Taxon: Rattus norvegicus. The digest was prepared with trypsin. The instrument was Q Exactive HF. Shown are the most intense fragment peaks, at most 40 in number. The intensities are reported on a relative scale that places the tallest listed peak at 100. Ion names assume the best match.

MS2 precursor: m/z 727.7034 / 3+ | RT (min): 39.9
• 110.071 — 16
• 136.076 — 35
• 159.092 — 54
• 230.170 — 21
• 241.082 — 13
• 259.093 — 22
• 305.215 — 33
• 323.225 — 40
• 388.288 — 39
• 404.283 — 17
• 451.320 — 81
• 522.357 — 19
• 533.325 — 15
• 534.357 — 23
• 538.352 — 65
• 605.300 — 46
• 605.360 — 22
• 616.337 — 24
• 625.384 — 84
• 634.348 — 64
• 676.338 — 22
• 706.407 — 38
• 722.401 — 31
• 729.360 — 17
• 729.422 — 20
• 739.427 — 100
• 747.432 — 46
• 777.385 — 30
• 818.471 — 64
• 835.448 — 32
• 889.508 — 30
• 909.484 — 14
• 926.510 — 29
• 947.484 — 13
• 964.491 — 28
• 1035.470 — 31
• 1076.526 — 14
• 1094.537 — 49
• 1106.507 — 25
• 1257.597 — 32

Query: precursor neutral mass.
Taking the proton mass 1.00728 off the m/z and then multiplying by 3 gives 2180.088 Da.

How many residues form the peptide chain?
13 residues in total.

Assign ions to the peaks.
{"136.076": "Imm-Y", "159.092": "Imm-W", "241.082": "internal EE-H2O", "259.093": "internal EE", "305.215": "whole tag", "451.320": "y1", "534.357": "b2", "538.352": "y2", "605.360": "internal K[+304.2071]GD", "625.384": "y3", "706.407": "b4", "722.401": "y4-NH3", "739.427": "y4", "835.448": "b5", "964.491": "b6"}

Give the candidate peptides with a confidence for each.
TK[+304.2071]GDEEEYWNSSK[+304.2071]
Chance of being right: 99%
Next best: none found

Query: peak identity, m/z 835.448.
Assignment for m/z 835.448: b5, i.e. the first 5 residues (TKGDE), charge 1+.